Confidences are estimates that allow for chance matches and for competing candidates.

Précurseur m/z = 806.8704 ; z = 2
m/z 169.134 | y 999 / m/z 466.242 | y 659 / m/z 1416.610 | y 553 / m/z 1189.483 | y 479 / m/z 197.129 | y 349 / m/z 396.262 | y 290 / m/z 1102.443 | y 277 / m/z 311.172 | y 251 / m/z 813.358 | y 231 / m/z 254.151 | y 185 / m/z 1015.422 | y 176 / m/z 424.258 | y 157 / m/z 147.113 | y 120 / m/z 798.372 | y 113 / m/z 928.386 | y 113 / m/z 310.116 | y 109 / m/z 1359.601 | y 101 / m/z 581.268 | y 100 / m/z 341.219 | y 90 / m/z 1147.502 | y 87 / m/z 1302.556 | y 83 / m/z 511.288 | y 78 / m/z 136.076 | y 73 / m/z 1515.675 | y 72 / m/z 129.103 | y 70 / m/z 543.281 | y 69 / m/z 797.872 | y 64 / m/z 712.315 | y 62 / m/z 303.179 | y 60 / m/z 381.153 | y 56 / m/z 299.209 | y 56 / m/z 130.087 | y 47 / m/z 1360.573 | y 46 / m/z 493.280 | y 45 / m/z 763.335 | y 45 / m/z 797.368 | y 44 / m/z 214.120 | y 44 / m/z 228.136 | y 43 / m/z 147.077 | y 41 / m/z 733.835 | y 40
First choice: PVGGLSSSDTMDYRQ
P(correct): 99%
Mods: none
Elemental formula: C66H105N19O26S
Explained intensity: 89%
Protein: 1-phosphatidylinositol 4,5-bisphosphate phosphodiesterase epsilon-1 (PLCE1, Q9P212)
Location: 2288-2302
Order taken from the database: none
Marked peaks:
147.08  y1
303.18  y2
466.24  y3
581.27  y4
712.32  y5
813.36  y6
928.39  y7
1015.42  y8
1102.44  y9
1189.48  y10
1302.56  y11
1359.60  y12
1416.61  y13
1515.68  y14
197.13  b2
254.15  b3
311.17  b4
424.26  b5
511.29  b6
1147.50  b12
733.84  b14++
493.28  b6-H2O
169.13  a2
396.26  a5
797.87  p-H2O++
214.12  internal VGG
228.14  internal GGL
136.08  imm Y
798.37  p-H2O++ isotope

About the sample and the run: Species sampled: Homo sapiens. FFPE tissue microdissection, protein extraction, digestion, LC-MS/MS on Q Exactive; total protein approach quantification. Sample details: material: colorectal tissue, microdissected cells (FFPE); clinical group: adenoma. The spectra were recorded with HCD fragmentation.